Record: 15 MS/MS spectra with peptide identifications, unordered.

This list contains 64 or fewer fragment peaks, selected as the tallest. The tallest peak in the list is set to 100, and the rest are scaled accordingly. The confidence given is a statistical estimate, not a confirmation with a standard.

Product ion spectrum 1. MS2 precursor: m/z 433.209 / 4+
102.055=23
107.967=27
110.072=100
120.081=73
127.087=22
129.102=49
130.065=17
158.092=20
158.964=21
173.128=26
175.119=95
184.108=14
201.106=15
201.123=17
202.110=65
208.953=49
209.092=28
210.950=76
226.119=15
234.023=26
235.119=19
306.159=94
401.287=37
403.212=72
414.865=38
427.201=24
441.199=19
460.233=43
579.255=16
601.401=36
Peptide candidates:
1. NKEEGWHFELGPMR | highly likely
Theoretical neutral mass: 1728.8042 Da
Taxon: Rattus norvegicus
Peak annotations:
102.055=23 = imm(E)
107.967=27 = unassigned
110.072=100 = imm(H)
120.081=73 = imm(F)
127.087=22 = unassigned
129.102=49 = unassigned
130.065=17 = unassigned
158.092=20 = y1-NH3
158.964=21 = unassigned
173.128=26 = unassigned
175.119=95 = y1
184.108=14 = unassigned
201.106=15 = unassigned
201.123=17 = unassigned
202.110=65 = y3++
208.953=49 = unassigned
209.092=28 = unassigned
210.950=76 = unassigned
226.119=15 = b2-NH3
234.023=26 = unassigned
235.119=19 = unassigned
306.159=94 = y2
401.287=37 = unassigned
403.212=72 = y3
414.865=38 = unassigned
427.201=24 = unassigned
441.199=19 = b7++
460.233=43 = y4
579.255=16 = b9++
601.401=36 = unassigned

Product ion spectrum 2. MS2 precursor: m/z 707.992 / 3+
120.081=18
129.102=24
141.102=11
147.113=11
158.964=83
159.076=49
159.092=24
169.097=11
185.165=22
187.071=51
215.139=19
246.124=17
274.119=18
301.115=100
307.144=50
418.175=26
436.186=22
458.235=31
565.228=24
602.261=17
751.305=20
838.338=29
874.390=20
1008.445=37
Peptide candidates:
1. DANLPAGSM(ox)AAVGLSWEEC(cam)K | highly likely
Theoretical neutral mass: 2120.9507 Da
Taxon: Rattus norvegicus
Peak annotations:
120.081=18 = unassigned
129.102=24 = y1-H2O
141.102=11 = int(PA-CO)
147.113=11 = y1
158.964=83 = unassigned
159.076=49 = a2
159.092=24 = imm(W)
169.097=11 = int(PA)
185.165=22 = unassigned
187.071=51 = b2
215.139=19 = unassigned
246.124=17 = int(SW-CO)
274.119=18 = int(SW)
301.115=100 = b3
307.144=50 = y2
418.175=26 = y3-H2O
436.186=22 = y3
458.235=31 = unassigned
565.228=24 = y4
602.261=17 = unassigned
751.305=20 = y5
838.338=29 = y6
874.390=20 = unassigned
1008.445=37 = y8

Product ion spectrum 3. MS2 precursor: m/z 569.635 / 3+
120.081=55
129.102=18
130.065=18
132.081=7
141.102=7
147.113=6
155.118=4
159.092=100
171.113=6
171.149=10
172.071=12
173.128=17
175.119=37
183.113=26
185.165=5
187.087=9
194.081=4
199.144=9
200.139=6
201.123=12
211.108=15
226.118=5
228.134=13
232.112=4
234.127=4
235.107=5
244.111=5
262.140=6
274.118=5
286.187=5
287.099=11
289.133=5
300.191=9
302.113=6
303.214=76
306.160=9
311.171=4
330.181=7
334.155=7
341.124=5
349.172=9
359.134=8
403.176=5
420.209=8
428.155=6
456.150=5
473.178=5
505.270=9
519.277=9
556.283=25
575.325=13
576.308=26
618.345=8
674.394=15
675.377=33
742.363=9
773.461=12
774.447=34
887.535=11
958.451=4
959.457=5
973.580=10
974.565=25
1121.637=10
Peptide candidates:
1. LNGDWFSIVVASDKR | almost certain
Theoretical neutral mass: 1705.8788 Da
Peak annotations:
120.081=55 = imm(F)
129.102=18 = unassigned
130.065=18 = unassigned
132.081=7 = unassigned
141.102=7 = unassigned
147.113=6 = unassigned
155.118=4 = unassigned
159.092=100 = imm(W)
171.113=6 = int(VA)
171.149=10 = int(VV-CO)
172.071=12 = int(NG)
173.128=17 = int(SI-CO)
175.119=37 = y1
183.113=26 = int(SI-H2O)
185.165=5 = unassigned
187.087=9 = unassigned
194.081=4 = unassigned
199.144=9 = int(VV)
200.139=6 = a2
201.123=12 = int(SI)
211.108=15 = b2-NH3
226.118=5 = unassigned
228.134=13 = b2
232.112=4 = unassigned
234.127=4 = unassigned
235.107=5 = int(FS)
244.111=5 = unassigned
262.140=6 = unassigned
274.118=5 = int(DW-CO)
286.187=5 = y2-NH3
287.099=11 = int(NGD)
289.133=5 = unassigned
300.191=9 = int(SIV)
302.113=6 = int(DW)
303.214=76 = y2
306.160=9 = int(WF-CO)
311.171=4 = unassigned
330.181=7 = unassigned
334.155=7 = int(WF)
341.124=5 = unassigned
349.172=9 = unassigned
359.134=8 = int(GDW)
403.176=5 = unassigned
420.209=8 = unassigned
428.155=6 = unassigned
456.150=5 = unassigned
473.178=5 = int(NGDW)
505.270=9 = y4
519.277=9 = unassigned
556.283=25 = unassigned
575.325=13 = unassigned
576.308=26 = y5
618.345=8 = unassigned
674.394=15 = unassigned
675.377=33 = y6
742.363=9 = unassigned
773.461=12 = unassigned
774.447=34 = y7
887.535=11 = y8
958.451=4 = unassigned
959.457=5 = unassigned
973.580=10 = unassigned
974.565=25 = y9
1121.637=10 = y10

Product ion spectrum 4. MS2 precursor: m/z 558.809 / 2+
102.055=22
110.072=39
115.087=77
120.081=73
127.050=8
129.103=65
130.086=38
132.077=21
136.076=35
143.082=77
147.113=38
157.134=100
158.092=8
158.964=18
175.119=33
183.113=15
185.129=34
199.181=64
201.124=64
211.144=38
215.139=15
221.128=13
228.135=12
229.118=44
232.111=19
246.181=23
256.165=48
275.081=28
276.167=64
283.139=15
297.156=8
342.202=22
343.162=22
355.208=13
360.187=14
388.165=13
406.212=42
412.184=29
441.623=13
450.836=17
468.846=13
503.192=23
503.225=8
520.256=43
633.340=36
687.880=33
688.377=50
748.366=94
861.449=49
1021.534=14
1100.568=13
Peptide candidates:
1. AALLDINC(cam)VK | almost certain
Theoretical neutral mass: 1115.6009 Da
Taxon: Rattus norvegicus
Peak annotations:
102.055=22 = unassigned
110.072=39 = unassigned
115.087=77 = a2
120.081=73 = unassigned
127.050=8 = unassigned
129.103=65 = y1-H2O
130.086=38 = y1-NH3
132.077=21 = unassigned
136.076=35 = unassigned
143.082=77 = b2
147.113=38 = y1
157.134=100 = unassigned
158.092=8 = unassigned
158.964=18 = unassigned
175.119=33 = unassigned
183.113=15 = unassigned
185.129=34 = unassigned
199.181=64 = unassigned
201.124=64 = unassigned
211.144=38 = unassigned
215.139=15 = unassigned
221.128=13 = unassigned
228.135=12 = unassigned
229.118=44 = unassigned
232.111=19 = unassigned
246.181=23 = y2
256.165=48 = b3
275.081=28 = unassigned
276.167=64 = unassigned
283.139=15 = unassigned
297.156=8 = unassigned
342.202=22 = int(LLD)
343.162=22 = int(DIN)
355.208=13 = unassigned
360.187=14 = unassigned
388.165=13 = int(INC(cam))
406.212=42 = y3
412.184=29 = unassigned
441.623=13 = unassigned
450.836=17 = unassigned
468.846=13 = unassigned
503.192=23 = int(DINC(cam))
503.225=8 = y4-NH3
520.256=43 = y4
633.340=36 = y5
687.880=33 = unassigned
688.377=50 = unassigned
748.366=94 = y6
861.449=49 = y7
1021.534=14 = unassigned
1100.568=13 = unassigned

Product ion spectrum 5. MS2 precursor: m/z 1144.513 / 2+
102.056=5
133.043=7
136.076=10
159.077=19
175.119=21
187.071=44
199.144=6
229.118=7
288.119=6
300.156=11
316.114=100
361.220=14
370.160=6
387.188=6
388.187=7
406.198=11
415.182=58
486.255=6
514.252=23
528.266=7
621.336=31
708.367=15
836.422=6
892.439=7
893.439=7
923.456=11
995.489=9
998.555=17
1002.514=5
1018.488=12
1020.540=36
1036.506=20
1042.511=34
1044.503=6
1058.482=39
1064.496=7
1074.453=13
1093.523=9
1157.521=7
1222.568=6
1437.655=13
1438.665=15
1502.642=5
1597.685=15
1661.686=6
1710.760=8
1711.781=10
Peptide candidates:
1. DAEVVLC(cam)GGTESM(ox)SQSPYSVR | almost certain
Theoretical neutral mass: 2287.0097 Da
Taxon: Rattus norvegicus
Peak annotations:
102.056=5 = imm(E)
133.043=7 = imm(C(cam))
136.076=10 = imm(Y)
159.077=19 = a2
175.119=21 = y1
187.071=44 = b2
199.144=6 = int(VV)
229.118=7 = int(EV)
288.119=6 = a3
300.156=11 = int(AEV)
316.114=100 = b3
361.220=14 = y3
370.160=6 = unassigned
387.188=6 = a4
388.187=7 = unassigned
406.198=11 = unassigned
415.182=58 = b4
486.255=6 = a5
514.252=23 = b5
528.266=7 = unassigned
621.336=31 = y5
708.367=15 = y6
836.422=6 = y7
892.439=7 = unassigned
893.439=7 = unassigned
923.456=11 = y8
995.489=9 = unassigned
998.555=17 = unassigned
1002.514=5 = unassigned
1018.488=12 = unassigned
1020.540=36 = unassigned
1036.506=20 = unassigned
1042.511=34 = unassigned
1044.503=6 = unassigned
1058.482=39 = unassigned
1064.496=7 = unassigned
1074.453=13 = unassigned
1093.523=9 = y10-CH4SO
1157.521=7 = y10
1222.568=6 = y11-CH4SO
1437.655=13 = y14-CH4SO
1438.665=15 = y14-CH4SO 13C
1502.642=5 = unassigned
1597.685=15 = y15-CH4SO
1661.686=6 = y15
1710.760=8 = unassigned
1711.781=10 = unassigned

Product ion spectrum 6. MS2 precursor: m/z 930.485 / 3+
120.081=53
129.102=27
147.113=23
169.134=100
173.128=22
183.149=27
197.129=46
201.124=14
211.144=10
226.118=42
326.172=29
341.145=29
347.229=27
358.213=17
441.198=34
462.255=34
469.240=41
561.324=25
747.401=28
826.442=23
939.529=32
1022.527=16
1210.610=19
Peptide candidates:
1. LSPQDKPIFLPVEDTSFQWVDSLK | highly likely
Theoretical neutral mass: 2788.4323 Da
Taxon: Rattus norvegicus
Peak annotations:
120.081=53 = imm(F)
129.102=27 = y1-H2O
147.113=23 = y1
169.134=100 = int(PV-CO)
173.128=22 = a2
183.149=27 = int(PI-CO)
197.129=46 = int(PV)
201.124=14 = b2
211.144=10 = int(PI)
226.118=42 = int(PQ)
326.172=29 = int(PVE)
341.145=29 = int(PQD)
347.229=27 = y3
358.213=17 = int(PIF)
441.198=34 = int(PVED)
462.255=34 = y4
469.240=41 = int(PQDK)
561.324=25 = y5
747.401=28 = y6
826.442=23 = unassigned
939.529=32 = unassigned
1022.527=16 = y8
1210.610=19 = y10

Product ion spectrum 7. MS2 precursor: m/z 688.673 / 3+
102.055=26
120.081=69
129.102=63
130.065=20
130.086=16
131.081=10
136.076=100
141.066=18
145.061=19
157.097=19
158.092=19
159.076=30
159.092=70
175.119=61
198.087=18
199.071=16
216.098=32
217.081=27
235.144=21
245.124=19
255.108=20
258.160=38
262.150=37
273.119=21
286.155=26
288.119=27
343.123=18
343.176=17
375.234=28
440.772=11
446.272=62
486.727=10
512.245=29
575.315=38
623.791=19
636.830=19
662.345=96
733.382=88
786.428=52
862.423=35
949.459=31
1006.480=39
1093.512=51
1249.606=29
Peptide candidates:
1. GTNTGVWVGVSGSEASEALSR | almost certain
Theoretical neutral mass: 2062.9920 Da
Taxon: Rattus norvegicus
Peak annotations:
102.055=26 = imm(E)
120.081=69 = unassigned
129.102=63 = int(GV-CO)
130.065=20 = unassigned
130.086=16 = unassigned
131.081=10 = a2
136.076=100 = unassigned
141.066=18 = b2-H2O
145.061=19 = int(SG)
157.097=19 = int(GV)
158.092=19 = y1-NH3
159.076=30 = b2
159.092=70 = imm(W)
175.119=61 = y1
198.087=18 = int(TN-H2O)
199.071=16 = int(SE-H2O)
216.098=32 = int(TN)
217.081=27 = int(SE)
235.144=21 = unassigned
245.124=19 = a3
255.108=20 = b3-H2O
258.160=38 = int(VW-CO)
262.150=37 = y2
273.119=21 = b3
286.155=26 = int(VW)
288.119=27 = int(SEA)
343.123=18 = unassigned
343.176=17 = int(GVW)
375.234=28 = y3
440.772=11 = unassigned
446.272=62 = y4
486.727=10 = unassigned
512.245=29 = b6-H2O
575.315=38 = y5
623.791=19 = unassigned
636.830=19 = unassigned
662.345=96 = y6
733.382=88 = y7
786.428=52 = unassigned
862.423=35 = y8
949.459=31 = y9
1006.480=39 = y10
1093.512=51 = y11
1249.606=29 = y13

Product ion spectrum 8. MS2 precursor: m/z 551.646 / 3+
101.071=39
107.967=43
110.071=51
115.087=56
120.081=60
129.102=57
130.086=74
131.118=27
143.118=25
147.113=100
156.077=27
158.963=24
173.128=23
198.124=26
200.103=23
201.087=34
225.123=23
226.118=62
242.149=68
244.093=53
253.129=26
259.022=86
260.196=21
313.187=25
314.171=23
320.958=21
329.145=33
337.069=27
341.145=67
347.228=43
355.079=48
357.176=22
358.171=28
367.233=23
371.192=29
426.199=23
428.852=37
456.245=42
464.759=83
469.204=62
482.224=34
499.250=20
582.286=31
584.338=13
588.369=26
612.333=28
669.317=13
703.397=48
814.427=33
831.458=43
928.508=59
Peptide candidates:
1. LQAELGIPQDQISIK | almost certain
Theoretical neutral mass: 1651.9145 Da
Peak annotations:
101.071=39 = imm(Q)
107.967=43 = unassigned
110.071=51 = unassigned
115.087=56 = unassigned
120.081=60 = unassigned
129.102=57 = y1-H2O
130.086=74 = y1-NH3
131.118=27 = unassigned
143.118=25 = unassigned
147.113=100 = y1
156.077=27 = unassigned
158.963=24 = unassigned
173.128=23 = unassigned
198.124=26 = unassigned
200.103=23 = unassigned
201.087=34 = unassigned
225.123=23 = b2-NH3
226.118=62 = unassigned
242.149=68 = b2
244.093=53 = unassigned
253.129=26 = unassigned
259.022=86 = unassigned
260.196=21 = y2
313.187=25 = b3
314.171=23 = int(AEL)
320.958=21 = unassigned
329.145=33 = int(QAE)
337.069=27 = unassigned
341.145=67 = int(PQD)
347.228=43 = y3
355.079=48 = unassigned
357.176=22 = int(DQI)
358.171=28 = unassigned
367.233=23 = unassigned
371.192=29 = int(AELG)
426.199=23 = unassigned
428.852=37 = unassigned
456.245=42 = y8-NH3++
464.759=83 = y8++
469.204=62 = int(PQDQ)
482.224=34 = unassigned
499.250=20 = unassigned
582.286=31 = int(PQDQI)
584.338=13 = a6
588.369=26 = y5
612.333=28 = b6
669.317=13 = int(PQDQIS)
703.397=48 = y6
814.427=33 = y7-NH3
831.458=43 = y7
928.508=59 = y8

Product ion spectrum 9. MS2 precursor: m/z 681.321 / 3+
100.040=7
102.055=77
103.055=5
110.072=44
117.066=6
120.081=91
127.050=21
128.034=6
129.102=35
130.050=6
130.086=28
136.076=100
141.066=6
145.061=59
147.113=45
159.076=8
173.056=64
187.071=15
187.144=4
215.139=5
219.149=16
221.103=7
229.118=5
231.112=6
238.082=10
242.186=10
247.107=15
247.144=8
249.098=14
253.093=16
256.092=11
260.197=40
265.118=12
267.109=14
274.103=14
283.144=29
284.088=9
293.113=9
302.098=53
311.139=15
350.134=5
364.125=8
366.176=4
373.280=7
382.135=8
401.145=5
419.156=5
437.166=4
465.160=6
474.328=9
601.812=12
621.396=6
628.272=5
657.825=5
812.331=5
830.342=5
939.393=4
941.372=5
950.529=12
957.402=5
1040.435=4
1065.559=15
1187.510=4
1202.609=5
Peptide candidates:
1. DGEYFVEHDGGNTFTILK | almost certain
Theoretical neutral mass: 2040.9429 Da
Taxon: Rattus norvegicus
Peak annotations:
100.040=7 = unassigned
102.055=77 = imm(E)
103.055=5 = unassigned
110.072=44 = imm(H)
117.066=6 = unassigned
120.081=91 = imm(F)
127.050=21 = unassigned
128.034=6 = unassigned
129.102=35 = y1-H2O
130.050=6 = unassigned
130.086=28 = y1-NH3
136.076=100 = imm(Y)
141.066=6 = unassigned
145.061=59 = a2
147.113=45 = y1
159.076=8 = int(GE-CO)
173.056=64 = b2
187.071=15 = int(GE)
187.144=4 = y3++
215.139=5 = int(TI)
219.149=16 = int(FV-CO)
221.103=7 = unassigned
229.118=5 = int(VE)
231.112=6 = unassigned
238.082=10 = unassigned
242.186=10 = y2-H2O
247.107=15 = unassigned
247.144=8 = int(FV)
249.098=14 = int(EH-H2O)
253.093=16 = int(HD)
256.092=11 = unassigned
260.197=40 = y2
265.118=12 = int(EY-CO)
267.109=14 = int(EH)
274.103=14 = a3
283.144=29 = int(YF-CO)
284.088=9 = b3-H2O
293.113=9 = int(EY)
302.098=53 = b3
311.139=15 = int(YF)
350.134=5 = int(GEY)
364.125=8 = int(EHD-H2O)
366.176=4 = int(VEH)
373.280=7 = y3
382.135=8 = int(EHD)
401.145=5 = unassigned
419.156=5 = unassigned
437.166=4 = a4
465.160=6 = b4
474.328=9 = y4
601.812=12 = y11++
621.396=6 = y5
628.272=5 = unassigned
657.825=5 = y12-NH3++
812.331=5 = unassigned
830.342=5 = unassigned
939.393=4 = unassigned
941.372=5 = unassigned
950.529=12 = y9
957.402=5 = unassigned
1040.435=4 = unassigned
1065.559=15 = y10
1187.510=4 = unassigned
1202.609=5 = y11

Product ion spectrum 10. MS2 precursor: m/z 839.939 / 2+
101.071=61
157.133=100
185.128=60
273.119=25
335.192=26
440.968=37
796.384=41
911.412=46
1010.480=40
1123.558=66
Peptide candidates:
1. AIGSQVLVDC(cam)STLTSK | highly likely
Theoretical neutral mass: 1677.8607 Da
Taxon: Rattus norvegicus
Peak annotations:
101.071=61 = imm(Q)
157.133=100 = a2
185.128=60 = b2
273.119=25 = int(GSQ)
335.192=26 = y3
440.968=37 = unassigned
796.384=41 = y7
911.412=46 = y8
1010.480=40 = y9
1123.558=66 = y10

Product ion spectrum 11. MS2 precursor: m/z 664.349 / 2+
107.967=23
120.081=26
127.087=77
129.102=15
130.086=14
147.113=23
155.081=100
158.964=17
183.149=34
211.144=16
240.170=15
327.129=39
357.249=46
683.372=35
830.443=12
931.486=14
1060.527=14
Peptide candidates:
1. GPIETFPNDPIK | almost certain
Theoretical neutral mass: 1326.6820 Da
Peak annotations:
107.967=23 = unassigned
120.081=26 = imm(F)
127.087=77 = a2
129.102=15 = y1-H2O
130.086=14 = y1-NH3
147.113=23 = y1
155.081=100 = b2
158.964=17 = unassigned
183.149=34 = int(PI-CO)
211.144=16 = int(PI)
240.170=15 = a3
327.129=39 = int(PND)
357.249=46 = y3
683.372=35 = y6
830.443=12 = y7
931.486=14 = y8
1060.527=14 = y9

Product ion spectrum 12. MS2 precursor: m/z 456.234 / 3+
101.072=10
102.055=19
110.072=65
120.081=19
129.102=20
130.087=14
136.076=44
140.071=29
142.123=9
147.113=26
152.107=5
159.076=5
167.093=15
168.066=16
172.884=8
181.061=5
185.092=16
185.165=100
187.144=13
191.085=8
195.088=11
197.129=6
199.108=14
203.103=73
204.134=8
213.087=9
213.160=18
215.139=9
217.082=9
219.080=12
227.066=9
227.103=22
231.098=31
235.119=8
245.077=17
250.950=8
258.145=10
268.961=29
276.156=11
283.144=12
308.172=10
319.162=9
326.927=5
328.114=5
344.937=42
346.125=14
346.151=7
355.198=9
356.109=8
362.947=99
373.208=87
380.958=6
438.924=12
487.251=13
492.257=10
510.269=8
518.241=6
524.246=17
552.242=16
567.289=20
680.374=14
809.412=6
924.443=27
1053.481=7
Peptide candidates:
1. VLTEDELGHPEK | almost certain
Theoretical neutral mass: 1365.6776 Da
Peak annotations:
101.072=10 = unassigned
102.055=19 = imm(E)
110.072=65 = imm(H)
120.081=19 = unassigned
129.102=20 = y1-H2O
130.087=14 = y1-NH3
136.076=44 = unassigned
140.071=29 = unassigned
142.123=9 = unassigned
147.113=26 = y1
152.107=5 = unassigned
159.076=5 = unassigned
167.093=15 = unassigned
168.066=16 = unassigned
172.884=8 = unassigned
181.061=5 = unassigned
185.092=16 = unassigned
185.165=100 = a2
187.144=13 = unassigned
191.085=8 = unassigned
195.088=11 = unassigned
197.129=6 = unassigned
199.108=14 = unassigned
203.103=73 = unassigned
204.134=8 = unassigned
213.087=9 = unassigned
213.160=18 = b2
215.139=9 = unassigned
217.082=9 = unassigned
219.080=12 = unassigned
227.066=9 = unassigned
227.103=22 = unassigned
231.098=31 = unassigned
235.119=8 = unassigned
245.077=17 = unassigned
250.950=8 = unassigned
258.145=10 = y2-H2O
268.961=29 = unassigned
276.156=11 = y2
283.144=12 = unassigned
308.172=10 = int(LGH)
319.162=9 = unassigned
326.927=5 = unassigned
328.114=5 = int(TED-H2O)
344.937=42 = unassigned
346.125=14 = int(TED)
346.151=7 = unassigned
355.198=9 = y3-H2O
356.109=8 = unassigned
362.947=99 = unassigned
373.208=87 = y3
380.958=6 = unassigned
438.924=12 = unassigned
487.251=13 = unassigned
492.257=10 = y4-H2O
510.269=8 = y4
518.241=6 = y9-H2O++
524.246=17 = unassigned
552.242=16 = unassigned
567.289=20 = y5
680.374=14 = y6
809.412=6 = y7
924.443=27 = y8
1053.481=7 = y9

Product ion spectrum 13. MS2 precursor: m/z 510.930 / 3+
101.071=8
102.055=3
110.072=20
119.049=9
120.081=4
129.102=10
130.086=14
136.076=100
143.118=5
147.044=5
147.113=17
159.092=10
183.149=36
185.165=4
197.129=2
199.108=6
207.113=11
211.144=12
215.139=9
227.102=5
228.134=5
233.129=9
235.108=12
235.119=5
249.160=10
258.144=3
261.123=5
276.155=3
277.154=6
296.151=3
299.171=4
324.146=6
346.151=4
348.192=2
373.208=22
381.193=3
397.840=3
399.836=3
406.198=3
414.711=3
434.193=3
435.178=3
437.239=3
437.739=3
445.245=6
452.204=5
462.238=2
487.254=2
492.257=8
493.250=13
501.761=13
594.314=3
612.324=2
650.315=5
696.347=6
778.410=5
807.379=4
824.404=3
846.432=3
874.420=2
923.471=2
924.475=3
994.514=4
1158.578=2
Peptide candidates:
1. YPIYAVQWHPEK | almost certain
Theoretical neutral mass: 1529.7667 Da
Taxon: Rattus norvegicus
Peak annotations:
101.071=8 = imm(Q)
102.055=3 = imm(E)
110.072=20 = imm(H)
119.049=9 = unassigned
120.081=4 = unassigned
129.102=10 = y1-H2O
130.086=14 = y1-NH3
136.076=100 = imm(Y)
143.118=5 = unassigned
147.044=5 = unassigned
147.113=17 = y1
159.092=10 = imm(W)
183.149=36 = int(PI-CO)
185.165=4 = unassigned
197.129=2 = unassigned
199.108=6 = int(PE-CO)
207.113=11 = int(YA-CO)
211.144=12 = int(PI)
215.139=9 = unassigned
227.102=5 = int(PE)
228.134=5 = int(VQ)
233.129=9 = a2
235.108=12 = int(YA)
235.119=5 = int(HP)
249.160=10 = int(IY-CO)
258.144=3 = y2-H2O
261.123=5 = b2
276.155=3 = y2
277.154=6 = int(IY)
296.151=3 = int(WH-CO)
299.171=4 = int(AVQ)
324.146=6 = int(WH)
346.151=4 = unassigned
348.192=2 = int(IYA)
373.208=22 = y3
381.193=3 = unassigned
397.840=3 = unassigned
399.836=3 = unassigned
406.198=3 = unassigned
414.711=3 = unassigned
434.193=3 = unassigned
435.178=3 = unassigned
437.239=3 = unassigned
437.739=3 = unassigned
445.245=6 = int(PIYA)
452.204=5 = int(QWH)
462.238=2 = y7++
487.254=2 = unassigned
492.257=8 = y4-H2O
493.250=13 = unassigned
501.761=13 = unassigned
594.314=3 = unassigned
612.324=2 = unassigned
650.315=5 = unassigned
696.347=6 = y5
778.410=5 = unassigned
807.379=4 = y6-NH3
824.404=3 = y6
846.432=3 = unassigned
874.420=2 = unassigned
923.471=2 = y7
924.475=3 = unassigned
994.514=4 = y8
1158.578=2 = b9

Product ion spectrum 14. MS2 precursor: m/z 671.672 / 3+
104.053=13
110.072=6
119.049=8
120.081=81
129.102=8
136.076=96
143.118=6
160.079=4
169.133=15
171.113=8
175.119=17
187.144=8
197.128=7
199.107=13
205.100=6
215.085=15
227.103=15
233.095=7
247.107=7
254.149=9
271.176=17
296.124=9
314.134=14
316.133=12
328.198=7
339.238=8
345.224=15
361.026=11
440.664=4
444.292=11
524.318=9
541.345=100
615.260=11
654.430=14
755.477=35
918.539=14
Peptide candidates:
1. MTTPESVSDFYTLPVGIR | highly likely
Theoretical neutral mass: 2011.9925 Da
Taxon: Rattus norvegicus
Peak annotations:
104.053=13 = imm(M)
110.072=6 = unassigned
119.049=8 = unassigned
120.081=81 = imm(F)
129.102=8 = unassigned
136.076=96 = imm(Y)
143.118=6 = int(GI-CO)
160.079=4 = unassigned
169.133=15 = int(PV-CO)
171.113=8 = int(GI)
175.119=17 = y1
187.144=8 = unassigned
197.128=7 = int(PV)
199.107=13 = int(TP)
205.100=6 = a2
215.085=15 = b2-H2O
227.103=15 = int(PE)
233.095=7 = b2
247.107=7 = unassigned
254.149=9 = int(PVG)
271.176=17 = y5++
296.124=9 = int(PES-H2O)
314.134=14 = int(PES)
316.133=12 = b3-H2O
328.198=7 = y3-NH3
339.238=8 = unassigned
345.224=15 = y3
361.026=11 = unassigned
440.664=4 = unassigned
444.292=11 = y4
524.318=9 = y5-NH3
541.345=100 = y5
615.260=11 = int(PESVSD)
654.430=14 = y6
755.477=35 = y7
918.539=14 = y8

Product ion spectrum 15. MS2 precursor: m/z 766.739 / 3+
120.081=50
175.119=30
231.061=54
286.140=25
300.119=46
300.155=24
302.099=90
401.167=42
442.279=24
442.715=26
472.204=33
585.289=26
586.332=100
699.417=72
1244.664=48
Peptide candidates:
1. DDAVALVDAIAPSDFVLGSPIGR | highly likely
Theoretical neutral mass: 2297.1903 Da
Taxon: Rattus norvegicus
Peak annotations:
120.081=50 = imm(F)
175.119=30 = y1
231.061=54 = b2
286.140=25 = int(DAV)
300.119=46 = int(PSD)
300.155=24 = int(DAI)
302.099=90 = b3
401.167=42 = b4
442.279=24 = y4
442.715=26 = unassigned
472.204=33 = b5
585.289=26 = b6
586.332=100 = y6
699.417=72 = y7
1244.664=48 = y12

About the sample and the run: The origin of the sample is Rattus norvegicus. The study defines the protein composition of scent marks deposited by female rats and compares it with voided urine and clitoral gland extracts to identify the tissue origin of scent proteins. Samples come from Brown Norway and Wistar Han laboratory females and from wild-caught females, and were analysed by label-free quantitative proteomics. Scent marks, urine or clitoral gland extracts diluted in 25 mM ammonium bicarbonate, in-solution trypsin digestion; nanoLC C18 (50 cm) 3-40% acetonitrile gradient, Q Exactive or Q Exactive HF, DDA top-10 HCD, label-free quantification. Protease used: trypsin.